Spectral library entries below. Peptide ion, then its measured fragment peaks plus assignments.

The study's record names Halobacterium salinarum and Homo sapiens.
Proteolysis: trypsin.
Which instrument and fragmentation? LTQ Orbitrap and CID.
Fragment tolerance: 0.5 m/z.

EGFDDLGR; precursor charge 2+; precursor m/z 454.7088
158.0 | 11
168.9 | 12
172.0 | 10
175.0 | 64 <y1>
214.9 | 16
232.0 | 1000 <y2>
287.9 | 20
315.9 | 48
334.0 | 13
343.6 | 21
345.2 | 456 <y3>
352.7 | 30 <y6-H2O++>
361.6 | 86 <y6++>
385.0 | 25
426.0 | 13
427.6 | 132
431.0 | 260 <b4-H2O>
436.7 | 446
437.6 | 17
442.2 | 33 <y4-H2O>
443.0 | 18
445.6 | 787 <parent-H2O++>
446.3 | 25
460.2 | 249 <y4>
528.0 | 61
546.1 | 746 <b5-H2O>
557.2 | 37 <y5-H2O>
564.0 | 21 <b5>
574.7 | 14
575.2 | 176 <y5>
581.1 | 12
595.1 | 11
603.9 | 11
613.0 | 68
630.9 | 114
641.0 | 52
659.0 | 515
677.1 | 10
698.1 | 23
716.2 | 100 <b7-H2O>
722.4 | 22 <y6>
Conf.: 0.99

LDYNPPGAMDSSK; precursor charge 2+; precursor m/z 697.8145
240.0 | 30
258.1 | 37
278.0 | 57
310.1 | 36
316.0 | 26
392.1 | 27 <b3>
408.2 | 24
426.1 | 30
430.2 | 436
431.2 | 76
436.2 | 23 <y4>
444.1 | 141
445.1 | 146 <y9++>
461.2 | 23
475.3 | 350
476.0 | 123
488.1 | 49 <b4-H2O>
489.1 | 33
502.1 | 23
506.1 | 188 <b4>
530.4 | 35
541.2 | 30
547.3 | 37
548.3 | 24
567.2 | 41 <y5>
575.1 | 27
583.6 | 109 <y11++>
586.3 | 30 <b5-NH3>
603.5 | 31
604.6 | 36
632.2 | 29
638.3 | 36 <y6>
640.4 | 166
641.4 | 59
670.2 | 27
671.2 | 30
675.5 | 29
676.3 | 32
678.8 | 47
679.3 | 37
680.1 | 83
684.1 | 25
685.9 | 32
687.8 | 281
688.5 | 159 <parent-H2O++>
753.2 | 67
754.2 | 29
792.3 | 130 <y8>
811.0 | 45
852.3 | 72
853.3 | 41
871.2 | 48
889.3 | 1000 <y9>
945.3 | 23
946.2 | 25
949.4 | 594
950.4 | 380
951.4 | 97
963.3 | 214
964.1 | 145
965.3 | 37
1002.4 | 27
1003.4 | 159 <y10>
1083.3 | 28
Conf.: 0.99

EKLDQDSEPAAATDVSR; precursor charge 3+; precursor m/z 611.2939
351.2 | 81
355.0 | 135
356.1 | 98
361.0 | 118 <y3>
435.3 | 487 <y9-H2O++>
435.8 | 81
436.3 | 47
444.2 | 925 <y9++>
444.8 | 285
455.2 | 59
464.2 | 44 <b8-H2O++>
473.1 | 126 <b8++>
476.2 | 195 <y4>
477.3 | 49 <y4 M+1>
512.9 | 47
521.7 | 75 <b9++>
548.4 | 160
557.2 | 300 <b10++>
557.9 | 69
567.0 | 51
577.3 | 569 <y5>
578.3 | 214 <y5 M+1>
579.2 | 56
583.7 | 126 <b11-H2O++>
584.3 | 141
592.8 | 642 <b11++>
593.4 | 324
596.2 | 52 <b5-H2O>
599.4 | 1000
600.2 | 125
602.7 | 176
619.2 | 111 <b12-H2O++>
619.8 | 96
628.2 | 374 <b12++>
628.9 | 198
630.3 | 207 <y6-H2O>
631.4 | 61 <y6-H2O M+1>
648.2 | 537 <y6>
649.2 | 154 <y6 M+1>
669.9 | 141 <b13-H2O++>
670.6 | 73
678.8 | 164 <b13++>
679.4 | 165
680.0 | 52
701.4 | 155
702.4 | 53
716.9 | 49
719.3 | 290 <y7>
720.3 | 141 <y7 M+1>
736.2 | 167 <b14++>
737.1 | 88
785.7 | 69
786.4 | 51
790.3 | 82 <y8>
816.2 | 56 <b7>
829.2 | 104 <b16++>
829.7 | 90
869.4 | 100
870.6 | 48
887.4 | 167 <y9>
927.3 | 130 <b8-H2O>
928.3 | 70
945.3 | 675 <b8>
946.3 | 282 <b8 M+1>
Conf.: 0.99